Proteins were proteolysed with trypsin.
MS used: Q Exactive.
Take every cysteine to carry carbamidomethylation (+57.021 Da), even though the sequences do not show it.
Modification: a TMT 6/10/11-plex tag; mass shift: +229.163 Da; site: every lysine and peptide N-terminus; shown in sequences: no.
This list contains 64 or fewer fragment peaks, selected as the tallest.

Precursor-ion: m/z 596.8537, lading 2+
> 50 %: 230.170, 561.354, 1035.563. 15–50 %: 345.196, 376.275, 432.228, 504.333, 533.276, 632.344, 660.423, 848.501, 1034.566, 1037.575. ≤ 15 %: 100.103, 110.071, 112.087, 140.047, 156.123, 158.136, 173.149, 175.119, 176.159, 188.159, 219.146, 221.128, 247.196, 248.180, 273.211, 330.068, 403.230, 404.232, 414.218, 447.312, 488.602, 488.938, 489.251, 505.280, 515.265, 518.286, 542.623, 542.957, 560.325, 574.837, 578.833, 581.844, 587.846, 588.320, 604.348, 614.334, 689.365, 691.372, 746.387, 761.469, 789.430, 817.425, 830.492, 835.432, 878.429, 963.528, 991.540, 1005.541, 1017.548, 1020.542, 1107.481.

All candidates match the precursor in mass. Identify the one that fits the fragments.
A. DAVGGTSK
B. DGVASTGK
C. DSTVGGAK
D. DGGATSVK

C, sequence DSTVGGAK. For the b and y ions, the match counts are 4 for A, 4 for B, 14 for C and 4 for D.

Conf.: 0.99
Fragment matches:
y1	376.275
y2	447.312
y3	504.333
y4	561.354
y5	660.423
y6	761.469
y7	848.501
b1	345.196
b2	432.228
b3	533.276
b4	632.344
b5	689.365
b6	746.387
b7	817.425
y7-H2O	830.492
b2-H2O	414.218
b3-H2O	515.265
b4-H2O	614.334
a2	404.232
a3	505.280
a4	604.348
a7	789.430
prec-H2O 2+	587.846
whole tag	230.170